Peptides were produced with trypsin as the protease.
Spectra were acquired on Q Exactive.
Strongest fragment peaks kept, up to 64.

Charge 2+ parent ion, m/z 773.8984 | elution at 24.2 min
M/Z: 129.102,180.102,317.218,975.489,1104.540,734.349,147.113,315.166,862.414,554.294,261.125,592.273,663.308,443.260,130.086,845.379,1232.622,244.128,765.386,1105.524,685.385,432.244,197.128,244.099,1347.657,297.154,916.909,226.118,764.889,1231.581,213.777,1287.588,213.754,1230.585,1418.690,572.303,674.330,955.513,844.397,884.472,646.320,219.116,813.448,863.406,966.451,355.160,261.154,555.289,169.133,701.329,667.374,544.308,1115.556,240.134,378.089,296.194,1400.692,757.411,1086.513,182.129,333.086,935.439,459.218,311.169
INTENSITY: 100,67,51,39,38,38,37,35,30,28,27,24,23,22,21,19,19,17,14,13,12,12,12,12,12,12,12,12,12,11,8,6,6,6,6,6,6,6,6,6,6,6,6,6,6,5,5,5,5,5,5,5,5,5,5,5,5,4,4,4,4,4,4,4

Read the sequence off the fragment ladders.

The precursor at m/z 773.8984, charge 2+, has a neutral mass of 1545.782 Da.

Starting from water plus a proton (19.018), the y series reads from the C-terminus:
y1 147.113: +128.095 = K
y3 317.218: +170.105 = a gap, perhaps A + V, or G + L/I
y4 432.244: +115.026 = D
y5 592.273: +160.029 = C(+57.02)
y6 663.308: +71.035 = A
y7 734.349: +71.041 = A
y8 862.414: +128.065 = Q
y9 975.489: +113.075 = L/I
y10 1104.540: +129.051 = E
y11 1232.622: +128.082 = K
y12 1347.657: +115.035 = D
y13 1418.690: +71.033 = A
From the last y ion to the intact peptide (MH+): 128.10 = K

b ions: N-terminus first, starting mass one proton (1.007):
b(n) 315.166: +314.159 = a gap, perhaps K + W
b(n) 443.260: +128.094 = K
b(n) 572.303: +129.043 = E
b(n) 685.385: +113.082 = L/I
b(n) 813.448: +128.063 = Q
b(n) 884.472: +71.024 = A
b(n) 955.513: +71.041 = A
b(n) 1115.556: +160.043 = C(+57.02)
b(n) 1230.585: +115.029 = D
b(n) 1287.588: +57.003 = G
b(n) 1400.692: +113.104 = L/I
The whole peptide (MH+ - H2O) lies 128.09 above the last b ion, matching K

For the matched peptide, KADKEIQAAC[Carbamidomethyl]DGLK, the calculated mass is 1545.782 Da. Telling L from I takes more than these masses.

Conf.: very strong
Fragment ions: {"y1-H2O": 129.102, "y1-NH3": 130.086, "y1": 147.113, "b2-H2O": 182.129, "internal DK": 244.128, "b3-H2O": 297.154, "b3": 315.166, "y3": 317.218, "internal C[Carbamidomethyl]DG": 333.086, "y4": 432.244, "b4": 443.260, "a5": 544.308, "b5-H2O": 554.294, "b5": 572.303, "y5": 592.273, "y6": 663.308, "b6-H2O": 667.374, "y12^2+": 674.330, "b6": 685.385, "y13-NH3^2+": 701.329, "y7": 734.349, "prec-H2O^2+": 764.889, "prec-NH3^2+": 765.386, "b7": 813.448, "y8-H2O": 844.397, "y8-NH3": 845.379, "y8": 862.414, "b8": 884.472, "b9": 955.513, "y9": 975.489, "y10-H2O": 1086.513, "y10": 1104.540, "b10": 1115.556, "b11": 1230.585, "y11": 1232.622, "b12": 1287.588, "y12": 1347.657, "b13": 1400.692, "y13": 1418.690}